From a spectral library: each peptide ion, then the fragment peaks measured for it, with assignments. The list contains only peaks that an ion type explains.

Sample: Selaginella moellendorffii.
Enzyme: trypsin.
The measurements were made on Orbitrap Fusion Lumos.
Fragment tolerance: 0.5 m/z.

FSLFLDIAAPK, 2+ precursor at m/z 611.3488
244.2 | 21 (y2) / 315.4 | 21 (y3) / 602.2 | 100 (precursor-H2O²⁺) / 727.5 | 52 (y7) / 728.5 | 20 (y7 iso1) /
874.7 | 37 (y8) / 907.8 | 31 (b8) / 978.7 | 30 (b9) / 987.9 | 40 (y9)
ID confidence: 0.99

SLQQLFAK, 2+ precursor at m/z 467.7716
173.2 | 12 (a2) / 201.1 | 15 (b2) / 218.3 | 7 (y2) / 329.2 | 5 (b3) / 365.4 | 15 (y3) /
366.4 | 5 (y3 iso1) / 367.9 | 57 (y6²⁺) / 458.6 | 43 (precursor-H2O²⁺) / 478.4 | 13 (y4) / 570.5 | 11 (b5) /
588.5 | 6 (y5-H2O) / 606.5 | 31 (y5) / 607.5 | 16 (y5 iso1) / 717.6 | 13 (b6) / 734.6 | 100 (y6) /
735.5 | 41 (y6 iso1) / 788.6 | 11 (b7) / 789.6 | 7 (b7 iso1)
ID confidence: 0.99